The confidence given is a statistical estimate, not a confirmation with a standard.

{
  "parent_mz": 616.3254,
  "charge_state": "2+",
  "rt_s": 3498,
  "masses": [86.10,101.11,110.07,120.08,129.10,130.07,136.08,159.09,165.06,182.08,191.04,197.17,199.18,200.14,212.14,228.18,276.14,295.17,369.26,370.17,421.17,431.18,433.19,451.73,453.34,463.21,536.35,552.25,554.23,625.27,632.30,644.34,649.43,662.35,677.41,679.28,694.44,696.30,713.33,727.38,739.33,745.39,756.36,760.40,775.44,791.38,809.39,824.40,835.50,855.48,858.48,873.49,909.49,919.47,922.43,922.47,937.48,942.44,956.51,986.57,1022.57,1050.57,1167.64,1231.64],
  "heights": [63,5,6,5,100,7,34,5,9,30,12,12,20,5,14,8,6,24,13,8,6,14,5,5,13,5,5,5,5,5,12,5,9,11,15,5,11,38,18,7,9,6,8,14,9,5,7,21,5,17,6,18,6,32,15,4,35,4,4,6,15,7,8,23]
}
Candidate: KM[+15.9949]YDAAKLLY (prob. 0.99)
Modified residues: oxidation on M2
Elemental formula: C57H90N12O16S
Calculated monoisotopic mass: 1230.6318 Da
Mass error: +3.6 ppm
Backbone bonds with an ion: 7 of 9
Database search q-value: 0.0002
Protein: Clathrin heavy chain 1 (CLTC, Q00610)
Measured neutral mass: 1230.636 Da
Order not shown by the fragments: K1-M2, Y3-D4
Fragment assignments: Imm-L/I 86.10, a1 101.11, Imm-Y 136.08, y1 182.08, b2-64 212.14, b2 276.14, y2 295.17, int. YDAA 421.17, y4 536.35, b4 554.23, b5 625.27, b6-64 632.30, b6-17 679.28, b6 696.30, b7-64 760.40, y7-18 775.44, b7 824.40, b8-64 873.49, a8 909.49, b8-18 919.47, b8 937.48, y8 956.51, b9-64 986.57, a9 1022.57, b9 1050.57, precursor 1231.64

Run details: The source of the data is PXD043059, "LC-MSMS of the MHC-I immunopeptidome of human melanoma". Origin (species): Homo sapiens. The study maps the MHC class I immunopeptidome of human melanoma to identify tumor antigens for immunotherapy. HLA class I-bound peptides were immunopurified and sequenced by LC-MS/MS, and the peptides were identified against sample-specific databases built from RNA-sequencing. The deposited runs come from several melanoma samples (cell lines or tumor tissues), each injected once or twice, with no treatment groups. Protease digestion: not performed. The mass spectrometer used for acquisition was orbitrap.